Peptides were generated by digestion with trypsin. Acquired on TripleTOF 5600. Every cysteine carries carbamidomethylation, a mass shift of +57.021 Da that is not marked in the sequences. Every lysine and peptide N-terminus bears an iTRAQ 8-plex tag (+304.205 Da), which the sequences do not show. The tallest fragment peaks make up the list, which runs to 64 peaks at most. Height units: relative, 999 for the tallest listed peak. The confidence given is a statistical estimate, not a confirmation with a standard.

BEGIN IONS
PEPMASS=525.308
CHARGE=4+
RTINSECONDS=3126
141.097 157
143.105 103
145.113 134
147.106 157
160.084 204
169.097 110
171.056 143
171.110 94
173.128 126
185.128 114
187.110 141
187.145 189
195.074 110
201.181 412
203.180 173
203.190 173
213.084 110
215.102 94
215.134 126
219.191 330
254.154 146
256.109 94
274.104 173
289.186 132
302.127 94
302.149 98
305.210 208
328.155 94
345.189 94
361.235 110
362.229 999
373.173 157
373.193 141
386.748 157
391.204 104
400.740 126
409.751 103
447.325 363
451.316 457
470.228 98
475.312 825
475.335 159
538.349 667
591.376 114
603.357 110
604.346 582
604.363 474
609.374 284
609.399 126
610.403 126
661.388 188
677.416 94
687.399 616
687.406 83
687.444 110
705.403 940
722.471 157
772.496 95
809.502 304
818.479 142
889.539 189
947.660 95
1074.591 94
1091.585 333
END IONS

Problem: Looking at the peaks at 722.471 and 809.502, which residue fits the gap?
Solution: With a residue mass of 87.032, serine (S) matches the gap of 87.031.

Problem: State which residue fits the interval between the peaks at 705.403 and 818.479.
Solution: Measured gap 113.076 versus residue mass 113.084: a match to leucine or isoleucine (L/I).

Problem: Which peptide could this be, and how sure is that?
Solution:
- GLETIASDVVSLASK, 99%

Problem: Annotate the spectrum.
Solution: 451.316 (y1) | 538.349 (y2) | 609.399 (y3) | 722.471 (y4) | 809.502 (y5) | 362.229 (b1) | 475.312 (b2) | 604.363 (b3) | 705.403 (b4) | 818.479 (b5) | 889.539 (b6) | 1091.585 (b8) | 591.376 (y3-H2O) | 687.399 (b4-H2O) | 447.325 (a2) | 677.416 (a4) | 185.128 (int IA) | 215.102 (int DV) | 274.104 (int ASD) | 373.173 (int ASDV) | 305.210 (tag ion)

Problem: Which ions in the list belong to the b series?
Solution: b1, b2, b3, b4, b5, b6 and b8.

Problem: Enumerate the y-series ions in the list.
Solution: y1, y2, y3, y4 and y5.

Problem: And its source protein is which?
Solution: Dihydrolipoyllysine-residue acetyltransferase component of pyruvate dehydrogenase complex, mitochondrial (Dlat, Q8BMF4), residues 528 to 542.